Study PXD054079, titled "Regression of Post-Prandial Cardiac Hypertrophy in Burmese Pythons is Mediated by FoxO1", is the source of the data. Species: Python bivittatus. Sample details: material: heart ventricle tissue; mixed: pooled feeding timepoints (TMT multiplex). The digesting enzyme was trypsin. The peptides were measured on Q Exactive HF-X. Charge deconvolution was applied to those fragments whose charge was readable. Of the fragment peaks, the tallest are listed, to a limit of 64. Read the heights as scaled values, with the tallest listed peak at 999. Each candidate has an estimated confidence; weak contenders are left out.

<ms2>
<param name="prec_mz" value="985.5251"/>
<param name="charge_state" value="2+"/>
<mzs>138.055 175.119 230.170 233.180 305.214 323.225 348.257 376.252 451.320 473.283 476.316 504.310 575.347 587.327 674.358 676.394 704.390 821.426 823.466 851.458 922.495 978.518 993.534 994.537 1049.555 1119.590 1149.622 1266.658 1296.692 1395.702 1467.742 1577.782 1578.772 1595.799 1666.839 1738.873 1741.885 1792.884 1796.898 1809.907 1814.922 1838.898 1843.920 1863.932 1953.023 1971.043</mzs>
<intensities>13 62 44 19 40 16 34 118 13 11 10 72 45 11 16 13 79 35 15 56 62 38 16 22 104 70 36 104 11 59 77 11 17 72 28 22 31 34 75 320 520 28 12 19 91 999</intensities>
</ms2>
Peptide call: (tmtpro)-AQAEFAAGVFSNQAVR [firm, 99%]
Chemical formula: C81[13C]7H137N23[15N]2O26; Calculated monoisotopic mass: 1969.0342 Da; Share of listed intensity explained: 28%; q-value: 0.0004; Residues the ladder does not order: G8-V9, Q13-V15
Identified fragments: 175.119 (y(1)); 305.214 (cleaved tag); 348.257 (a(1)); 376.252 (b(1)); 473.283 (y(4)); 476.316 (a(2)); 504.310 (b(2)); 575.347 (b(3)); 587.327 (y(5)); 674.358 (y(6)); 676.394 (a(4)); 704.390 (b(4)); 821.426 (y(7)); 823.466 (a(5)); 851.458 (b(5)); 922.495 (b(6)); 993.534 (b(7)); 1119.590 (y(11)); 1149.622 (b(9)); 1266.658 (y(12)); 1296.692 (b(10)); 1395.702 (y(13)); 1577.782 (y(15)-17); 1578.772 (y(15)-17 M+1)